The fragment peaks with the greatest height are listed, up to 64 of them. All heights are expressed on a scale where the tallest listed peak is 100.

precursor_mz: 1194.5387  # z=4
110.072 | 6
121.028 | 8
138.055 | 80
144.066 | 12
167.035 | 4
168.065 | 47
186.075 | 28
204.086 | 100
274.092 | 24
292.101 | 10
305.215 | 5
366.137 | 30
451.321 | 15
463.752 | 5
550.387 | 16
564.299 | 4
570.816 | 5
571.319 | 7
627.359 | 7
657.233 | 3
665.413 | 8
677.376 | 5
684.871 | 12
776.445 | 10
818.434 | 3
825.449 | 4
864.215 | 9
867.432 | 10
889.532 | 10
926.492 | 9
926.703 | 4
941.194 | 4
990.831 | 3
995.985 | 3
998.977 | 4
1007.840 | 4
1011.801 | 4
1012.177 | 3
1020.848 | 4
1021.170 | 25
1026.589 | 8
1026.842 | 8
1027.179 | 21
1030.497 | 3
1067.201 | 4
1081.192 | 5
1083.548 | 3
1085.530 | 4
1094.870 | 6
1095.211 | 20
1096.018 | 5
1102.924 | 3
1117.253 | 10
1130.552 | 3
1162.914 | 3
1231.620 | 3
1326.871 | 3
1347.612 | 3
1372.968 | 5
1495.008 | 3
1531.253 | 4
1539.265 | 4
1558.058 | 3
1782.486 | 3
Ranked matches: unassigned

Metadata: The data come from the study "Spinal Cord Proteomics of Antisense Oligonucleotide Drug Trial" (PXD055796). The sample was sourced from Homo sapiens. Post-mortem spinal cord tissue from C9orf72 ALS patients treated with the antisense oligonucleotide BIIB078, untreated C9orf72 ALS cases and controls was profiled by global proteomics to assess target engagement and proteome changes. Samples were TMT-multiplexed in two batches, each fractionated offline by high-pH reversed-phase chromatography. Conditions of this sample: run type: fraction series; material: spinal cord tissue; extract: high-pH reversed-phase peptide fraction; fraction: 60. The proteins underwent trypsin digestion. Fragmentation: HCD; instrument: Orbitrap Astral.